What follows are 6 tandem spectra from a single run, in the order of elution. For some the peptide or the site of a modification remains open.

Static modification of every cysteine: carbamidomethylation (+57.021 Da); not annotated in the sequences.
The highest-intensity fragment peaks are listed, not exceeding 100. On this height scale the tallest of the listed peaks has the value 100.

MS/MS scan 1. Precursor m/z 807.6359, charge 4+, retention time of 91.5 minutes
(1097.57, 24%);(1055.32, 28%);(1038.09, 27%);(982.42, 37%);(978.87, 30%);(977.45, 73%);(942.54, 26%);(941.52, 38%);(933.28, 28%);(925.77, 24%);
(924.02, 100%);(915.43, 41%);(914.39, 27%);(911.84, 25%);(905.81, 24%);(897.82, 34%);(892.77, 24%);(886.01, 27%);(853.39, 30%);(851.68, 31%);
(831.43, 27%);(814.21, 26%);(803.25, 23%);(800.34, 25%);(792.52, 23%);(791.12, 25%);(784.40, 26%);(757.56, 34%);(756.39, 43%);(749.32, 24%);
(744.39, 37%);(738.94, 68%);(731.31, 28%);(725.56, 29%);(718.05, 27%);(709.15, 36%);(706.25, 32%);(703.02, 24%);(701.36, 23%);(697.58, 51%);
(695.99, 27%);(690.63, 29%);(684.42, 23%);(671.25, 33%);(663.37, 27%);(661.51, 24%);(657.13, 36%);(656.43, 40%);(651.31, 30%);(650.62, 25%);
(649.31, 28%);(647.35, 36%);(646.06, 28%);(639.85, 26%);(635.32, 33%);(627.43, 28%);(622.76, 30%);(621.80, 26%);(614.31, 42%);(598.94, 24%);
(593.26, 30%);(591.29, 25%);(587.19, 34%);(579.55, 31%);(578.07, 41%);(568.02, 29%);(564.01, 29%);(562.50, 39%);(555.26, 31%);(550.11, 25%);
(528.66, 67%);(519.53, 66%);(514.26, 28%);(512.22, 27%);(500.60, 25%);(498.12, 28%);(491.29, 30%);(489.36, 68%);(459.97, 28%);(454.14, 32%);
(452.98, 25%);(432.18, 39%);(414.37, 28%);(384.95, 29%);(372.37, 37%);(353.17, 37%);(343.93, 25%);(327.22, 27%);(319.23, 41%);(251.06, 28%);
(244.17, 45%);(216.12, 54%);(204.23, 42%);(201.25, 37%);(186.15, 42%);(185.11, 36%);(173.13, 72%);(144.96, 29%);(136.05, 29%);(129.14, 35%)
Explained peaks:
ion	m/z
y2 +GK	204.23
y3 +D	319.23
y4 +L	432.18
y5 +G	489.36
y11 2+	598.94
y17 2+	924.02
b6	756.39
b8 +GQ	941.52
b10 2+ +NV	578.07
y1-H2O	129.14
y2-H2O	186.15
b8 iso1	942.54
Rank 1: YQNHNVGQNVEPSSVLS[+79.9663]PQHQISNGLDGK isolated at M+1 [likely, 75%]; YQNHNVGQNVEPSS[+79.9663]VLSPQHQISNGLDGK isolated at M+1 [long shot, 20%]
The site of the modification is ambiguous.
Organism: Saccharomyces cerevisiae
Precursor neutral mass: 3226.514 Da (M+1 peak)

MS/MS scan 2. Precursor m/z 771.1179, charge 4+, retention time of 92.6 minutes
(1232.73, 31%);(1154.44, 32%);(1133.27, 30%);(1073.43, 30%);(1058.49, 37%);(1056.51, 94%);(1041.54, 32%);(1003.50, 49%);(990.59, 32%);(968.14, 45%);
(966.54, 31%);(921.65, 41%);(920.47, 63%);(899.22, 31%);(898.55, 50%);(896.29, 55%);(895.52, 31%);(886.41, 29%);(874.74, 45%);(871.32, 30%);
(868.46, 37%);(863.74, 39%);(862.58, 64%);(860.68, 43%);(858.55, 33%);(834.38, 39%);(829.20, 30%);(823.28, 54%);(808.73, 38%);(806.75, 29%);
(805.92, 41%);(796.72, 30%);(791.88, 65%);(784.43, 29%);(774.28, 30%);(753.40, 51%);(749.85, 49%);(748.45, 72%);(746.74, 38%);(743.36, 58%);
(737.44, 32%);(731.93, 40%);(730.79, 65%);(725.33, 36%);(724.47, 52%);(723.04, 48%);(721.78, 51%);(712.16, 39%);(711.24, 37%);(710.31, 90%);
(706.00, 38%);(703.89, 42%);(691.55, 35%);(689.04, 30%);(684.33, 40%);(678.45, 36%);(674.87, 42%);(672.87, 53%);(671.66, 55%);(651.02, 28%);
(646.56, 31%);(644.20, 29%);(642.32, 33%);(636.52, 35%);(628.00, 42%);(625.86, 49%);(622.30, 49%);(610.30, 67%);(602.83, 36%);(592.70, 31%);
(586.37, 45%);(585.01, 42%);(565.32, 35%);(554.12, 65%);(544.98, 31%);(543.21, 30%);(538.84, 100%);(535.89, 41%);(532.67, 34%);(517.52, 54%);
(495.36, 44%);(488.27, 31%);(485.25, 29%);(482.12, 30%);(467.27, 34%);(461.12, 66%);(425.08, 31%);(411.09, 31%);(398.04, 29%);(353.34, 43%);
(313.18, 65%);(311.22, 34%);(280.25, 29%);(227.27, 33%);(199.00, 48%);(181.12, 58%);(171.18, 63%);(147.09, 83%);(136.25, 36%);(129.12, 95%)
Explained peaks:
ion	m/z
y1 +K	147.09
y6	710.31
y7 +L	823.28
y8 +P	920.47
b4	482.12
b5 +Q	610.30
b10	1056.51
y1-H2O	129.12
b15-H2O 2+ or b15-NH3 2+	796.72
parent-H3PO4 4+	746.74
y6 iso1	711.24
y8 iso1	921.65
Rank 1: HSQEQNSSSAKPSQIPTVSS[+79.9663]PLGFEETK isolated at M+1 [long shot, 25%]; HSQEQNS[+79.9663]SSAKPSQIPTVSSPLGFEETK isolated at M+1 [long shot, 20%]; HSQEQNSSSAKPS[+79.9663]QIPTVSSPLGFEETK isolated at M+1 [long shot, 10%]; HSQEQNSSS[+79.9663]AKPSQIPTVSSPLGFEETK isolated at M+1 [long shot, 10%]
The site of the modification is ambiguous.
Precursor neutral mass: 3080.442 Da (M+1 peak)

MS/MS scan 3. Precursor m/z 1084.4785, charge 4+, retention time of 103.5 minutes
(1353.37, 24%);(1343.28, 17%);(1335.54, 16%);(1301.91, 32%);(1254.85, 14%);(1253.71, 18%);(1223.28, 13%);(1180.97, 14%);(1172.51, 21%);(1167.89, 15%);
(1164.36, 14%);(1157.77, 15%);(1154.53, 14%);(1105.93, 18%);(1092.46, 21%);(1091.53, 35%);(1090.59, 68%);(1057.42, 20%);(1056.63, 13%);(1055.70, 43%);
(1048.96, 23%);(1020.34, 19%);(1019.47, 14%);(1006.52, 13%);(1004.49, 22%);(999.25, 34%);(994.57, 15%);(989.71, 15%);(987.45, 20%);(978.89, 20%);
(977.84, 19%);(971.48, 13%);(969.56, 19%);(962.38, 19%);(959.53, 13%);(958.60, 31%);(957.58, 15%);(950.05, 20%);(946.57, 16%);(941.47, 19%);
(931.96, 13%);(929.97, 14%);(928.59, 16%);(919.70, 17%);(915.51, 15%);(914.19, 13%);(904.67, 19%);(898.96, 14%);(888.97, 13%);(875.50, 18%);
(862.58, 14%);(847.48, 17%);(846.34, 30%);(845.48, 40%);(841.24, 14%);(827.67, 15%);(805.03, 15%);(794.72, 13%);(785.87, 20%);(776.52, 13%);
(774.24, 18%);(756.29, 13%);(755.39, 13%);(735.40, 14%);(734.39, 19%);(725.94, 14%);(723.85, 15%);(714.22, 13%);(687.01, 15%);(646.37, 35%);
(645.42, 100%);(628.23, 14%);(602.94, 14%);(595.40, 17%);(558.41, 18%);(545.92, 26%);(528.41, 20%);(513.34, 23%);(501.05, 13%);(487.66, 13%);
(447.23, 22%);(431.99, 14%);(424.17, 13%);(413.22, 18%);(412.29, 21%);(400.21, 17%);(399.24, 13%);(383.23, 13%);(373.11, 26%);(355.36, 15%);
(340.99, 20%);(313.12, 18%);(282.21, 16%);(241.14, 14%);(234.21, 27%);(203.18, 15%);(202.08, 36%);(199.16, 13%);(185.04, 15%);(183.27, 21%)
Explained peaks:
ion	m/z
y2 +SK	234.21
y4 +NV	447.23
y6 +PT	645.42
y8 +AE	845.48
y9 +L	958.60
y10 +P	1055.70
y18 2+	999.25
b2 +SN	202.08
b9	1004.49
y25-H3PO4 2+	1301.91
b4-H2O	400.21
b5-H2O	513.34
b9-NH3	987.45
y9 iso1	959.53
y10 iso1	1056.63
Rank 1: SNESLDDNEEEDGVTGTTTEDVTGTSREET[+79.9663]PLAEPTNVSK isolated at M+1 [long shot, 35%]; SNESLDDNEEEDGVTGTTTEDVTGTS[+79.9663]REETPLAEPTNVSK isolated at M+1 [long shot, 30%]; SNESLDDNEEEDGVTGTTTEDVTGT[+79.9663]SREETPLAEPTNVSK isolated at M+1 [long shot, 15%]; SNESLDDNEEEDGVTGTTTEDVT[+79.9663]GTSREETPLAEPTNVSK isolated at M+1 [long shot, 15%]
The site of the modification is ambiguous.
Organism: Saccharomyces cerevisiae
Precursor neutral mass: 4333.885 Da (M+1 peak)

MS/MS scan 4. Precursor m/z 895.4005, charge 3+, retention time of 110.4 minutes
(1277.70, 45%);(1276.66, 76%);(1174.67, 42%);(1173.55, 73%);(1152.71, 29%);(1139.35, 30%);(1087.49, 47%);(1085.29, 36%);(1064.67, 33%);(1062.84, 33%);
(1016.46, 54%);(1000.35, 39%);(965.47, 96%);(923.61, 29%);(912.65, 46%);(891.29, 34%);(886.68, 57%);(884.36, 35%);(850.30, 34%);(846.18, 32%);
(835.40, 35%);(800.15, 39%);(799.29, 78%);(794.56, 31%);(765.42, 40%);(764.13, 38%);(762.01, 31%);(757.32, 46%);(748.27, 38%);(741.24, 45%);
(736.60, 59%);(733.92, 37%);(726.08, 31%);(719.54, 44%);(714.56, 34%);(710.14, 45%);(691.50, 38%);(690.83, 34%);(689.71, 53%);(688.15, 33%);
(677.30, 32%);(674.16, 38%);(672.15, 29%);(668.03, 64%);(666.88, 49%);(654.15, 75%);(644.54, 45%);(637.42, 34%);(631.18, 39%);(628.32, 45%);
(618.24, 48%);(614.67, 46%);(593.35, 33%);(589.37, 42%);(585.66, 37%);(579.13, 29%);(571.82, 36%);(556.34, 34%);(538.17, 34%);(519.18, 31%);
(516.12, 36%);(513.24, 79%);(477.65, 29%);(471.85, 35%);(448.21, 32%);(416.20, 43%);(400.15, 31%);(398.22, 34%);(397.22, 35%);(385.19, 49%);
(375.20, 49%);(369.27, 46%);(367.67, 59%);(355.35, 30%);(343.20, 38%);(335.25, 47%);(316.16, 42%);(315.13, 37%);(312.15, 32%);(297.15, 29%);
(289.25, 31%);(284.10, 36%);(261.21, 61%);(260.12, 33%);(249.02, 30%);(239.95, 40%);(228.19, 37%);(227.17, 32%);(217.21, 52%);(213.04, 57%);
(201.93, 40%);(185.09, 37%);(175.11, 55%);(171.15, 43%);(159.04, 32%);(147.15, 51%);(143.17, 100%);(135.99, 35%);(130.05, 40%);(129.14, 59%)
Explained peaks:
ion	m/z
y1 +K	147.15
y5	628.32
y6 +I	741.24
y10 2+	579.13
b11	1087.49
a3	260.12
b8 or y14 2+	799.29
b10 or y18 2+	1000.35
Rank 1: SEADPEGLSNSNIVN[+0.9840]DADNINS[+79.9663]ISK [long shot, 30%]; SEADPEGLSNSNIVNDADN[+0.9840]INS[+79.9663]ISK [long shot, 10%]; SEADPEGLSNSN[+0.9840]IVNDADNINS[+79.9663]ISK [long shot, 5%]
Precursor neutral mass: 2683.180 Da

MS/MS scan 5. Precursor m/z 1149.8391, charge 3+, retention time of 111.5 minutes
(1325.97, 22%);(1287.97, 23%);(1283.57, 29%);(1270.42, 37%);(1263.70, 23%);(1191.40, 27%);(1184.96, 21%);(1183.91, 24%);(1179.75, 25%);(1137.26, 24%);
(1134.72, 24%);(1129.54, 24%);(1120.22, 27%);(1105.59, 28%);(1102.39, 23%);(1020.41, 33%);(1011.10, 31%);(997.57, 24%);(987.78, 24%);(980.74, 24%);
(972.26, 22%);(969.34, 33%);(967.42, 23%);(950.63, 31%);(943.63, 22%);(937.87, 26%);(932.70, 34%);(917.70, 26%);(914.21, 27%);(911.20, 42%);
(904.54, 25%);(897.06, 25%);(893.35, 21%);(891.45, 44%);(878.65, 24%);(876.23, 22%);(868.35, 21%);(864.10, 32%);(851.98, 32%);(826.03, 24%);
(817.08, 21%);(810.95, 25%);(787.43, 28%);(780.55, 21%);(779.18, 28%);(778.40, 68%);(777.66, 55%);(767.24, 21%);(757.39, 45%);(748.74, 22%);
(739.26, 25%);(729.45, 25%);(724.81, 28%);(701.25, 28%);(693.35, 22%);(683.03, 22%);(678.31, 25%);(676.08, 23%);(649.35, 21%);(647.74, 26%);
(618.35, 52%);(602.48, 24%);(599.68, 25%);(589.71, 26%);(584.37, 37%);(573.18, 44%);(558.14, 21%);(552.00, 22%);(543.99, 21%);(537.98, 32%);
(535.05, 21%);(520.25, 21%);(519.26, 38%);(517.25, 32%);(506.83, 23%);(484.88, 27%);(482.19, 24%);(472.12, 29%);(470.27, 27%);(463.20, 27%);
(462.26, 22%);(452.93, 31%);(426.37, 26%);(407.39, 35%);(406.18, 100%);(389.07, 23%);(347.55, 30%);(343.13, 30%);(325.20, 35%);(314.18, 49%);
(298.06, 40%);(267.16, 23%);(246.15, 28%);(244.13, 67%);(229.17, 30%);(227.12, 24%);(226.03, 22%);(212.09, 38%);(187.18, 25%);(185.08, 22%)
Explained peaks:
ion	m/z
y2 +AR	246.15
y3 +C	406.18
y4 +I	519.26
y5 +V	618.35
y6 +C	778.40
y7 +L	891.45
y8 +E	1020.41
y10 +EN	1263.70
y20 2+	1183.91
b4	470.27
b7 +SAE	757.39
b9 2+ +PN	484.88
b12 +LTT	1283.57
b14 2+ or a7	729.45
Rank 1: KNNLSAEPNLTTSSADDT[+79.9663]DEENELCVICAR isolated at M+1 [long shot, 30%]; KNNLSAEPNLTTS[+79.9663]SADDTDEENELCVICAR isolated at M+1 [long shot, 25%]; KNNLSAEPNLTTSS[+79.9663]ADDTDEENELCVICAR isolated at M+1 [long shot, 20%]; KNNLSAEPNLT[+79.9663]TSSADDTDEENELCVICAR isolated at M+1 [long shot, 15%]
The site of the modification is ambiguous.
Organism: Saccharomyces cerevisiae
Precursor neutral mass: 3446.495 Da (M+1 peak)

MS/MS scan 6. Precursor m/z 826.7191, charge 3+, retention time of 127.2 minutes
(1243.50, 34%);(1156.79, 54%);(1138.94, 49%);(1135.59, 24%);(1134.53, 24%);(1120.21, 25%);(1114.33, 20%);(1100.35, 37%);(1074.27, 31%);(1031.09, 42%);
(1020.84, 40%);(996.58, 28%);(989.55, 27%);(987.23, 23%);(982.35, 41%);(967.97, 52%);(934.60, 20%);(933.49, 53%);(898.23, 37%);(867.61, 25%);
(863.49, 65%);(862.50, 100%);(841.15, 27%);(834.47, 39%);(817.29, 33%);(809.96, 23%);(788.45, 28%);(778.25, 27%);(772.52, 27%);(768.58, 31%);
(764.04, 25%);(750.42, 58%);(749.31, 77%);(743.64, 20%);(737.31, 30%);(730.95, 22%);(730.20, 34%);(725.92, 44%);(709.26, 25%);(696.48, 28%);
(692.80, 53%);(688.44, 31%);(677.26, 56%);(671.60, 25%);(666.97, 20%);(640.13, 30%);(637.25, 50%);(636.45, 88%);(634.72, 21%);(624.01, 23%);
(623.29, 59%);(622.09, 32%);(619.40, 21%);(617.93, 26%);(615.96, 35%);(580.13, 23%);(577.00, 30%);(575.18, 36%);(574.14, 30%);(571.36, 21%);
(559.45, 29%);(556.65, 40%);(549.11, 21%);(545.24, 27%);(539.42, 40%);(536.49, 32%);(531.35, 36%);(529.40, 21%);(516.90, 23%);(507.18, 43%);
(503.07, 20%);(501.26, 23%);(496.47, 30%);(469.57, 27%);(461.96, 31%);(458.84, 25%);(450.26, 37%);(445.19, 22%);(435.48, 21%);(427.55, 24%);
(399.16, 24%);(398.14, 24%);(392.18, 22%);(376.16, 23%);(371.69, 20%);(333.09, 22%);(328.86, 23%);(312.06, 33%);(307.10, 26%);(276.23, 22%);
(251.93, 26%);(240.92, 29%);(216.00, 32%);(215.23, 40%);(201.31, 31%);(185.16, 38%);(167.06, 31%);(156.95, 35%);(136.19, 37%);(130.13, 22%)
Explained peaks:
ion	m/z
y4	507.18
y5 +E	636.45
y6 +I	749.31
y7 +I	862.50
y8 +A	933.49
y10 +NS	1134.53
y12 2+ +SY	692.80
y15 2+ +AQP	841.15
y20 2+	1138.94
b2 +TV	201.31
b9	996.58
y3-NH3	376.16
b4-H3PO4	398.14
b12-H3PO4 2+	623.29
b14-H2O 2+	764.04
imm Y	136.19
y7 iso1	863.49
y8 iso1	934.60
Rank 1: TVQS[+79.9663]PM[+15.9949]GAQPSYNSAIIENAFR isolated at M+1 [toss-up, 55%]; TVQSPM[+15.9949]GAQPS[+79.9663]YNSAIIENAFR isolated at M+1 [long shot, 30%]; TVQSPM[+15.9949]GAQPSY[+79.9663]NSAIIENAFR isolated at M+1 [long shot, 10%]
The site of the modification is ambiguous.
Organism: Saccharomyces cerevisiae
Precursor neutral mass: 2477.135 Da (M+1 peak)

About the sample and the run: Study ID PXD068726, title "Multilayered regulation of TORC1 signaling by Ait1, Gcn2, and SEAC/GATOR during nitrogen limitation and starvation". The sample comes from Saccharomyces cerevisiae. Proteins were proteolysed with trypsin. The data come from Orbitrap Fusion Lumos. Fragment masses are of low resolution, good to about 0.5 m/z.